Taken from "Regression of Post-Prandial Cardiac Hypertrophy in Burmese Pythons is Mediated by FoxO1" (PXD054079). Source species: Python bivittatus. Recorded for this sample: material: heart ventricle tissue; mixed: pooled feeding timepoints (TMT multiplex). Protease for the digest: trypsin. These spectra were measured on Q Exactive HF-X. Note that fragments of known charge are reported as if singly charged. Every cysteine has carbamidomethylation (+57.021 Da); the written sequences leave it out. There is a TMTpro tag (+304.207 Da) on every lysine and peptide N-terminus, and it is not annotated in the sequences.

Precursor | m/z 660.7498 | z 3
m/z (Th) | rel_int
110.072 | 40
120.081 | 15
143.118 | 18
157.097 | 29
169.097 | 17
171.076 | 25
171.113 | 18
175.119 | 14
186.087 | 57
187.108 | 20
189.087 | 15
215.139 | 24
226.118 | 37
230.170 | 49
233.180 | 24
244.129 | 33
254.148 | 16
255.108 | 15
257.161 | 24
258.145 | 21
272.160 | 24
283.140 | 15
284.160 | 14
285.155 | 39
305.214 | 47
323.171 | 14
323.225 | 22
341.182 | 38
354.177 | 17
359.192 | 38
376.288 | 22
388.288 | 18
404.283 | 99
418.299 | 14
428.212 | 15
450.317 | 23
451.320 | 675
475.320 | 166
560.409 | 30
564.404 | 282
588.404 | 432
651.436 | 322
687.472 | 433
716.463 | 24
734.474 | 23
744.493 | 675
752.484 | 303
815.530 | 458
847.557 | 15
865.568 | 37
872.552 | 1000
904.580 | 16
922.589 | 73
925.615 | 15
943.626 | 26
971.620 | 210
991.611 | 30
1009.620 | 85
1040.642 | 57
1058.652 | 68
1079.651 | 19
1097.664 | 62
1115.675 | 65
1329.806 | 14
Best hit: VAIVGAGVSGLTSIK (confidence 99%)
Modifications: only the fixed ones
Precursor mass error: -0.0 ppm
Share of listed intensity explained: 94%
Backbone bonds with an ion: 14 of 14
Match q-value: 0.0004
Protein's organism: Python bivittatus
Neutral mass: 1979.228 Da
Residues the ladder does not order: none
Ion assignments: 451.320 -> y1, 564.404 -> y2, 651.436 -> y3, 752.484 -> y4, 865.568 -> y5, 922.589 -> y6, 1009.620 -> y7, 404.283 -> b1, 475.320 -> b2, 588.404 -> b3, 687.472 -> b4, 744.493 -> b5, 815.530 -> b6, 872.552 -> b7, 971.620 -> b8, 1058.652 -> b9, 1115.675 -> b10, 1329.806 -> b12, 734.474 -> y4-H2O, 847.557 -> y5-H2O, 904.580 -> y6-H2O, 991.611 -> y7-H2O, 1040.642 -> b9-H2O, 1097.664 -> b10-H2O, 376.288 -> a1, 560.409 -> a3, 943.626 -> a8, 143.118 -> internal-GL-CO, 157.097 -> internal-VG, 169.097 -> internal-VS-H2O, 171.076 -> internal-TS-H2O, 171.113 -> internal-GL, 186.087 -> internal-GAG, 187.108 -> internal-VS, 189.087 -> internal-TS, 215.139 -> internal-LT, 226.118 -> internal-GVS-H2O, 244.129 -> internal-GVS, 254.148 -> internal-GLT-H2O, 258.145 -> internal-SGL, 272.160 -> internal-GLT, 285.155 -> internal-VGAG, 359.192 -> internal-SGLT, 305.214 -> tag ion